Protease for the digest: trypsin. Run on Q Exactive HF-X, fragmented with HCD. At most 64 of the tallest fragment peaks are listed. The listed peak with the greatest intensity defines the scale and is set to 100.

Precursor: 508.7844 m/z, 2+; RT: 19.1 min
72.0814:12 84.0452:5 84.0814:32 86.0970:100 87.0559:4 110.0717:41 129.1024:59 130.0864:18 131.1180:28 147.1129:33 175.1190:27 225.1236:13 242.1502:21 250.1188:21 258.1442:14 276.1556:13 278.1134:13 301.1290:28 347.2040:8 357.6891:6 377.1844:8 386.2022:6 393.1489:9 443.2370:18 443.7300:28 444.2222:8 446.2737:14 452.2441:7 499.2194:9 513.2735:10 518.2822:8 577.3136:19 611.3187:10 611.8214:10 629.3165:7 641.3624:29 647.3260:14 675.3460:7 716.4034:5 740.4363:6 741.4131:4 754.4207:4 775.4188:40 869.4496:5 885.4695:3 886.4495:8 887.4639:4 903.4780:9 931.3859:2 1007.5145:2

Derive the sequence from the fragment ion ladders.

The precursor's neutral mass is 1015.554 Da, given m/z 508.7844 and charge 2+.

Here is the y series, read from the C-terminus and starting from water plus a proton (19.018):
y1 147.1129: +128.0951 = K
y2 276.1556: +129.0427 = E
y4 518.2822: +242.1266 = a gap (could be E + L/I, or K + N, in either order)
y5 647.3260: +129.0438 = E
y6 775.4188: +128.0928 = K
y7 903.4780: +128.0592 = Q
Difference between MH+ and the last y ion: 113.08 = L/I

We read the b series from the N-terminus, starting from a proton (1.007):
b2 242.1502: +241.1429 = a gap (could be L/I + Q, in either order)
b? 741.4131: +499.2629 = residues left unassigned
Subtracting water and the last b ion from MH+: 257.14 = a gap (could be E + K, or R + T, in either order)

Together the steps give LQKE<gap 242.1266>EK, with each open stretch written as its mass. L = Leu or Ile.

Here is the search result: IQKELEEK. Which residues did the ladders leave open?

LE accounts for the 242.1266 gap (calc. 242.127).
Total: 1015.555 Da calculated, 1015.554 Da from the precursor.

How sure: 85%
Lower-ranked matches: LQKELEEK (10%)
Peak labels for the first candidate:
- E-H2O immonium, 84.0452
- K-NH3 immonium, 84.0814
- L/I immonium, 86.0970
- y1-H2O, 129.1024
- y1-NH3, 130.0864
- y1, 147.1129
- b2-NH3, 225.1236
- b2, 242.1502
- y2-H2O, 258.1442
- y2, 276.1556
- internal QKE, 386.2022
- y7-H2O²⁺, 443.2370
- y7-NH3²⁺, 443.7300
- y7²⁺, 452.2441
- y4, 518.2822
- y5-H2O, 629.3165
- y5, 647.3260
- b6, 741.4131
- y6, 775.4188
- y7-H2O, 885.4695
- y7-NH3, 886.4495
- y7, 903.4780